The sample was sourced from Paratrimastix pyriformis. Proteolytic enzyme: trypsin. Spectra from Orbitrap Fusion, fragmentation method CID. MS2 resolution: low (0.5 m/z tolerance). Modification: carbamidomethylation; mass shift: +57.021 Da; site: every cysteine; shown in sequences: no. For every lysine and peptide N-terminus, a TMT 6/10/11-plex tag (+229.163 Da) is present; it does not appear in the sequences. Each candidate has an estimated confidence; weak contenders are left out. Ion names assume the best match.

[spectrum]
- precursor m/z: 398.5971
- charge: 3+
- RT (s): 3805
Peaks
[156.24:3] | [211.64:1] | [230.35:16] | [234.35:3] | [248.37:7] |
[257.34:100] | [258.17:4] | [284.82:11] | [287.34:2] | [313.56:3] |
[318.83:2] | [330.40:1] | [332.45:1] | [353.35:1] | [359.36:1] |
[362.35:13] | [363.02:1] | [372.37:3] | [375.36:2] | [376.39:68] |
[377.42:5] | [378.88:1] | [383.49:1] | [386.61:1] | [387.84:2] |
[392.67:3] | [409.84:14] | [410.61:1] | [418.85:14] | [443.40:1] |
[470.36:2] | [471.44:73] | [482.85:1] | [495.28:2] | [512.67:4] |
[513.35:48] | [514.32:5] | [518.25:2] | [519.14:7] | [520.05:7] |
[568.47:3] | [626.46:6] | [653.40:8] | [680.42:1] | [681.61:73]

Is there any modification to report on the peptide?
No modifications to list.

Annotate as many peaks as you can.
y1+ at 376.39; y2+ at 513.35; y2++ at 257.34; y3+ at 626.46; y4++ at 362.35; b1+ at 287.34; b3+ at 471.44; b4+ at 568.47; b4++ at 284.82; b5+ at 681.61; b6++ at 409.84; a2+ at 372.37; y1+ isotope at 377.42; y2+ isotope at 514.32

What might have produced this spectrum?
GLAPLHK, 0.99

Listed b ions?
b1, b3, b4, b5 and b6.